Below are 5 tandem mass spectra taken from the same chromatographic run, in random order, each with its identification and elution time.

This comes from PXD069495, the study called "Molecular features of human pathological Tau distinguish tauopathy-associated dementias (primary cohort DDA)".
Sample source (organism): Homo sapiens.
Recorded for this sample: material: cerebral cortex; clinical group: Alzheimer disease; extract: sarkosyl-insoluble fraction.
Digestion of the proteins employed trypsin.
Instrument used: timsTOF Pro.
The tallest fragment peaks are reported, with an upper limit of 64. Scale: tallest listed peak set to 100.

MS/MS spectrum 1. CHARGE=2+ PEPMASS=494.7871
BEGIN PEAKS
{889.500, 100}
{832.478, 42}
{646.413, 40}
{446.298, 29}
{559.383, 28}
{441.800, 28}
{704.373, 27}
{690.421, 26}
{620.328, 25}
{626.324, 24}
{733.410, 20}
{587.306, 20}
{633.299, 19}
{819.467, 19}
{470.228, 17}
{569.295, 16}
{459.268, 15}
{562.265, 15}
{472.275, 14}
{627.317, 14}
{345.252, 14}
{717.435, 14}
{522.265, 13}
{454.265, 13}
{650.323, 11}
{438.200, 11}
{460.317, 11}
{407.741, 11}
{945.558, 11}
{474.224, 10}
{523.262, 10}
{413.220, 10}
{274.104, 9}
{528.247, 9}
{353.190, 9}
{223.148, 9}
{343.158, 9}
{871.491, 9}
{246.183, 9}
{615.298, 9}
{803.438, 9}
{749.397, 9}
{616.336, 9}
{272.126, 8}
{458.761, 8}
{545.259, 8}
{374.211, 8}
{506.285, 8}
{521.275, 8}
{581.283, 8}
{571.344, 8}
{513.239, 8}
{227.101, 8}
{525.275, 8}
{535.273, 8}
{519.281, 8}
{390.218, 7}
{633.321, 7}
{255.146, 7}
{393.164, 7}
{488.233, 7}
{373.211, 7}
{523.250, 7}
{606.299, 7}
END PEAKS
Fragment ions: y9 at 889.50 | y8 at 832.48 | y6 at 646.41 | y4 at 446.30 | y5 at 559.38 | b7-H2O at 626.32 | y3 at 345.25 | y8-H2O++ at 407.74 | internal DAS at 274.10 | b4 at 343.16 | y9-H2O at 871.49 | y2 at 246.18 | b3 at 272.13 | b6-H2O at 525.28 | internal ASLT at 373.21
Possible sequences:
- VGDASLTVVK 99%
Elution time: 55.2 minutes

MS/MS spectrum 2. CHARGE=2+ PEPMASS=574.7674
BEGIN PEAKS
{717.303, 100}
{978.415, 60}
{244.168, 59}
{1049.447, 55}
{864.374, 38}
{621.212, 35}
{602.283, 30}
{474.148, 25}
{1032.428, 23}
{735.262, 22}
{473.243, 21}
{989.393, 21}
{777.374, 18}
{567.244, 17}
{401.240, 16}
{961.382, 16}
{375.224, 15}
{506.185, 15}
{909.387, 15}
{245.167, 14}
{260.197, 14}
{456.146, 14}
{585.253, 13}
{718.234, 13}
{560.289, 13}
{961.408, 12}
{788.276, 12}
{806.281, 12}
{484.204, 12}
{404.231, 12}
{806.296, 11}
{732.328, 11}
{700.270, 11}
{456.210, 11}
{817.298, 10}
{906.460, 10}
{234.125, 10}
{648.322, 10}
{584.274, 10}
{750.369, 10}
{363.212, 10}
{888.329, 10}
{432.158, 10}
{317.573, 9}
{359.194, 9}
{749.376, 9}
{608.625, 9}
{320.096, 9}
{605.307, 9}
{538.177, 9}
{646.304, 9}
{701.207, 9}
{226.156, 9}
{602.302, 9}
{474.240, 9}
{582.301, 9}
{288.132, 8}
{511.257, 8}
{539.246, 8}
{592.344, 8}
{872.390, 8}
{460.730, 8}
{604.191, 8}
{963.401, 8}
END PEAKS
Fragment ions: y6 at 717.30 | y8 at 978.42 | y2 at 244.17 | y9 at 1049.45 | y7 at 864.37 | y5 at 602.28 | internal DEND at 474.15 | y9-NH3 at 1032.43 | y4 at 473.24 | y8-NH3 at 961.38 | y5-NH3 at 585.25 | y6-NH3 at 700.27 | y4-NH3 at 456.21 | y5-H2O at 584.27 | b8-NH3 at 888.33 | y3 at 359.19 | y2-H2O at 226.16
Possible sequences:
- VANFDENDPK 99%
Elution time: 21.2 minutes

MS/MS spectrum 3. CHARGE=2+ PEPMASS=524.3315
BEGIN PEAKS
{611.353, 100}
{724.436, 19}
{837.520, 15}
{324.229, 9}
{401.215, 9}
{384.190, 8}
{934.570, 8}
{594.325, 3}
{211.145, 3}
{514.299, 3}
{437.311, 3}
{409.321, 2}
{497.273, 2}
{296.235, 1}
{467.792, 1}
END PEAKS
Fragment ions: y5 at 611.35 | y6 at 724.44 | y7 at 837.52 | b3 at 324.23 | y3 at 401.22 | y3-NH3 at 384.19 | y8 at 934.57 | y5-NH3 at 594.33 | b2 at 211.15 | y4 at 514.30 | b4 at 437.31 | a4 at 409.32 | y4-NH3 at 497.27 | a3 at 296.24 | y8++ at 467.79
Possible sequences:
- IPLIPIPER 99%
Elution time: 70.3 minutes

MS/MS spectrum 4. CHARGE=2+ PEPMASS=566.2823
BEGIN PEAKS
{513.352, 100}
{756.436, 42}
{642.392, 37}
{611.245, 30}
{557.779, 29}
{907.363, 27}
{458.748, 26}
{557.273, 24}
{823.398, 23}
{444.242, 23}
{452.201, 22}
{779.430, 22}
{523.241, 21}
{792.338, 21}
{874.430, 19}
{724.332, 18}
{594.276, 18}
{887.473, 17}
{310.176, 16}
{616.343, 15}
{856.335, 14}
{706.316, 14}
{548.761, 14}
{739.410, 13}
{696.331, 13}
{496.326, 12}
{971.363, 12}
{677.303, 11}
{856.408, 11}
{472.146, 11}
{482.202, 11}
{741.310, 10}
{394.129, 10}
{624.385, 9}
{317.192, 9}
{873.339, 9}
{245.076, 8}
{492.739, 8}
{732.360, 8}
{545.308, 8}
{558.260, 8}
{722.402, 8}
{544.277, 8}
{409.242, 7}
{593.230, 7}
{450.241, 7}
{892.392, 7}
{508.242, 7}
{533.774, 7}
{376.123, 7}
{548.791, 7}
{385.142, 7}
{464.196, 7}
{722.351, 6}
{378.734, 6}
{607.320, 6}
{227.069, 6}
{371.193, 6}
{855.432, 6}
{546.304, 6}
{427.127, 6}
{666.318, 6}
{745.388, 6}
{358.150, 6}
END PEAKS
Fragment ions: y4 at 513.35 | y6 at 756.44 | y5 at 642.39 | parent-H2O++ M+1 at 557.78 | parent-H2O++ at 557.27 | y7++ at 444.24 | y7 at 887.47 | y6-NH3 at 739.41 | y4-NH3 at 496.33 | b4-H2O at 472.15 | y5-H2O at 624.39 | b2 at 245.08 | b3 at 376.12 | b2-H2O at 227.07
Possible sequences:
- EDMNEPLKR 98%
Elution time: 18.5 minutes

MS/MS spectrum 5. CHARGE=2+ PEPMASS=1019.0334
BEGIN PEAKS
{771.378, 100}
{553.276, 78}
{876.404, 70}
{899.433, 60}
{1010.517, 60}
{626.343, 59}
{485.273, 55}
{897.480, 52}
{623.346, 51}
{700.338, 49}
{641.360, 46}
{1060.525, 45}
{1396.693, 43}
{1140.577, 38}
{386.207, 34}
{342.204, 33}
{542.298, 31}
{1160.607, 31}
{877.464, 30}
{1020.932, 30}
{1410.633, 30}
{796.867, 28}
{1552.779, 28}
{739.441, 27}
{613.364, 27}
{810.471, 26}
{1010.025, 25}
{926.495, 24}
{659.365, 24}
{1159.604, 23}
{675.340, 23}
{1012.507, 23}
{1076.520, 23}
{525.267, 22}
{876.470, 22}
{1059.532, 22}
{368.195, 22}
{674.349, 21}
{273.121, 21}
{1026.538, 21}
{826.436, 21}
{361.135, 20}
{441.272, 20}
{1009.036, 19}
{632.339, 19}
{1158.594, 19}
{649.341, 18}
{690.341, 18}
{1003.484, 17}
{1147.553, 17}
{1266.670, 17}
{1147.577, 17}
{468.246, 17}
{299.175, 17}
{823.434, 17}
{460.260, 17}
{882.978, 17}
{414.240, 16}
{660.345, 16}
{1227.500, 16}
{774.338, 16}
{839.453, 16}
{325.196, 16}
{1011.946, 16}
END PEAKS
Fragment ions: y6 at 771.38 | y4 at 553.28 | y7 at 899.43 | parent-NH3++ at 1010.52 | b5 at 485.27 | b9 at 897.48 | b7-H2O at 623.35 | y5 at 700.34 | b7 at 641.36 | y11 at 1396.69 | y9 at 1140.58 | b4 at 386.21 | b6 at 542.30 | y13 at 1552.78 | a7 at 613.36 | parent-H2O++ at 1010.03 | y16++ at 926.50 | y8 at 1012.51 | b6-NH3 at 525.27 | b4-H2O at 368.20 | b3 at 273.12 | y14++ at 826.44 | y11-NH3++ at 690.34 | b12 at 1266.67 | b5-NH3 at 468.25 | y15++ at 882.98
Possible sequences:
- ANSLVGVQQQLQAFNTYR 99%
Elution time: 75.4 minutes